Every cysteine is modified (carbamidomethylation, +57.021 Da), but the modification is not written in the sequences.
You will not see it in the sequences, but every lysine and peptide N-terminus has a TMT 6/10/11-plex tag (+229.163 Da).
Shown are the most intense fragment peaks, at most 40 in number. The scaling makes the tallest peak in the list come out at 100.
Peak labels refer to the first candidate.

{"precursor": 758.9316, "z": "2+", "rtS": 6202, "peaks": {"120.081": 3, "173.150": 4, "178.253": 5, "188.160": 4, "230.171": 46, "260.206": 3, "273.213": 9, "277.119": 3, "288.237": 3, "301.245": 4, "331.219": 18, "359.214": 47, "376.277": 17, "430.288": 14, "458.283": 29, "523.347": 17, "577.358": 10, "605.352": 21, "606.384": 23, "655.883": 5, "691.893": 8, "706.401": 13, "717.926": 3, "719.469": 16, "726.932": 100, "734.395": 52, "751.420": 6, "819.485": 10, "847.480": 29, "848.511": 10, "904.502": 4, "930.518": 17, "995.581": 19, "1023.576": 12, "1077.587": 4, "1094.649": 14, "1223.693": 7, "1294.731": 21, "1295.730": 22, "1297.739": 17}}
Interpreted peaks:
376.28: y1
523.35: y2
359.21: b1
458.28: b2
605.35: b3
734.40: b4
847.48: b5
606.38: y3-CH4SO
719.47: y4-CH4SO
848.51: y5-CH4SO
995.58: y6-CH4SO
1094.65: y7-CH4SO
930.52: b6-CH4SO
1077.59: b7-CH4SO
331.22: a1
430.29: a2
577.36: a3
706.40: a4
819.49: a5
726.93: p-CH4SO^2
120.08: F immonium
230.17: intact tag
Possible sequences: {"EVFELM[Oxidation]FK": "confident"}
Calculated monoisotopic mass: 1515.8413 Da; Error: +4.9 ppm; Intensity explained: 79%; Bond coverage: 7 of 7; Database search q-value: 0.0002; Protein: Aspartyl/glutamyl-tRNA(Asn/Gln) amidotransferase subunit B (gatB, B8FXM2); Location: 394-401; Precursor neutral mass: 1515.849 Da; Order not fixed by the main ion series: none

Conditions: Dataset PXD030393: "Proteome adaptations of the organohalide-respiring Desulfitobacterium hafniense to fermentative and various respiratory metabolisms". The specimen is from Desulfitobacterium hafniense DCB-2. Sample details: strain: DCB-2; material: cells; extract: OFF-Gel peptide fraction; fraction: 02. Protease: trypsin. The fragmentation method was HCD, and the measurements were made on Orbitrap Fusion Lumos.